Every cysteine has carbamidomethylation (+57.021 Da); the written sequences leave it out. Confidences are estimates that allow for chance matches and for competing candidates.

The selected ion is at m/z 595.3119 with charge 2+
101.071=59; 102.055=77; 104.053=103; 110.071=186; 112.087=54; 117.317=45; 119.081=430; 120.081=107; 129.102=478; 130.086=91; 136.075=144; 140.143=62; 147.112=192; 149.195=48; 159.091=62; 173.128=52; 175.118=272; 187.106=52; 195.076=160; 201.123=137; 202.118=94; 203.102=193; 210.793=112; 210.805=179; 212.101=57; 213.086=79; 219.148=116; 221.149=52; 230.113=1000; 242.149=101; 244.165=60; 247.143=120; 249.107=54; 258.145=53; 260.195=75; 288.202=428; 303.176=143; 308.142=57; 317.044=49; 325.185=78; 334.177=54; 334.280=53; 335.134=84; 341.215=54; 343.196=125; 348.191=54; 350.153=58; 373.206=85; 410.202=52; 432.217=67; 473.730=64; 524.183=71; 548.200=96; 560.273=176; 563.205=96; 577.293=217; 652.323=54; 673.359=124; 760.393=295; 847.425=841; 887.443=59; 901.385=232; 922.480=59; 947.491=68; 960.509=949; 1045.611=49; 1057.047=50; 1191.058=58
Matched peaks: y1 +R = 175.118, y2 +Q = 303.176, y3 +E = 432.217, y4 +Q = 560.273, y5 +L = 673.359, y6 +S = 760.393, y7 +S = 847.425, y8 +I = 960.509, b2 +TQ = 230.113, b3 +I = 343.196, b8 = 887.443, b2-H2O = 212.101, b2-NH3 = 213.086, b3-H2O = 325.185, a2 = 202.118, int(IS-CO) = 173.128, int(IS) = 201.123, int(QI) = 242.149, Q immonium = 101.071, E immonium = 102.055, R-NH3 immonium = 112.087
Proposed peptides:
* TQISSLQEQR [0.99]
PTMs: none; Precursor error: -0.5 ppm; Matched intensity: 48%; Bond coverage: 8 of 9; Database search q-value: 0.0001; From protein: Golgin subfamily B member 1-like (LOC116303228, A0A6P8IQP0); Residues: 1488-1497; Observed mass: 1188.609 Da; Residues the ladder does not order: T1-Q2

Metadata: Taxonomy: Actinia fragacea. The sample: material: nematocysts; extract: SDT buffer protein extract, trypsin digest. The protease here was trypsin. The instrument was Q Exactive HF.